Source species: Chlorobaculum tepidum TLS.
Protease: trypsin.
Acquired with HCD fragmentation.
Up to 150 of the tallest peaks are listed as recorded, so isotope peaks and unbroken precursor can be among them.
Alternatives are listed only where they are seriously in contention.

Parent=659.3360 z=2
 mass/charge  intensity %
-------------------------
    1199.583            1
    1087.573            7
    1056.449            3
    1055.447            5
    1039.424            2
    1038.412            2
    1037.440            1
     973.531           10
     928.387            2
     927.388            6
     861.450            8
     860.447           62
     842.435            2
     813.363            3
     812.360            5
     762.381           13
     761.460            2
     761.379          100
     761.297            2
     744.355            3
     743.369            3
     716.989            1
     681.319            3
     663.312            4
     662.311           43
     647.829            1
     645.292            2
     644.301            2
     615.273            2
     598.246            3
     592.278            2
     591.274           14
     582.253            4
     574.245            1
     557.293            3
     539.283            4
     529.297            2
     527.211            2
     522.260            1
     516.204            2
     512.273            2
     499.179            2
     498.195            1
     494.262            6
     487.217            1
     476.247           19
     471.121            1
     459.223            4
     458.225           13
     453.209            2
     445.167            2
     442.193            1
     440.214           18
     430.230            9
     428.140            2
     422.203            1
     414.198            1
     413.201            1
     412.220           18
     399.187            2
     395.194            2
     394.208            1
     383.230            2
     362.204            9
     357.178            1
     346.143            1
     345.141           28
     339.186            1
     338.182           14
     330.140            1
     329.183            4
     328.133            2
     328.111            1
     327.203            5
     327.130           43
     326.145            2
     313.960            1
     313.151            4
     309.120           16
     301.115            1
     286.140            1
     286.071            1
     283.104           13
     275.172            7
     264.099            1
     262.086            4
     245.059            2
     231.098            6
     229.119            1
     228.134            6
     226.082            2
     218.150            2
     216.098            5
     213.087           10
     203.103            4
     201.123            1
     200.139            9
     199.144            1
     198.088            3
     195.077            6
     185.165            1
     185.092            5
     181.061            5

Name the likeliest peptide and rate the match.
ETNLVVADNSGAK
Chance of being right: 0.99
Lower-ranked matches: -

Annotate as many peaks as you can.
218.15: y(2); 275.17: y(3); 362.20: y(4); 476.25: y(5); 591.27: y(6); 662.31: y(7); 761.38: y(8); 860.45: y(9); 973.53: y(10); 1087.57: y(11); 231.10: b(2); 345.14: b(3); 458.23: b(4); 557.29: b(5); 200.14: y(2)-H2O; 201.12: y(2)-NH3; 574.25: y(6)-NH3; 644.30: y(7)-H2O; 743.37: y(8)-H2O; 744.36: y(8)-NH3; 213.09: b(2)-H2O; 327.13: b(3)-H2O; 328.11: b(3)-NH3; 440.21: b(4)-H2O; 539.28: b(5)-H2O; 203.10: a(2); 430.23: a(4); 529.30: a(5); 198.09: int(TN-H2O); 199.14: int(VV); 216.10: int(TN); 228.13: int(NL); 286.14: int(VAD); 301.12: int(ADN); 327.20: int(NLV); 329.18: int(TNL); 330.14: int(NSGA); 328.13: b(3)-H2O 13C; 346.14: b(3) 13C; 592.28: y(6) 13C; 663.31: y(7) 13C; 762.38: y(8) 13C; 861.45: y(9) 13C
Probably co-isolated: NM[Oxidation]QDMVEDYR (2+), giving 262.09: b(2); 338.18: y(2); 453.21: y(3); 582.25: y(4); 681.32: y(5); 812.36: y(6); 927.39: y(7); 1055.45: y(8)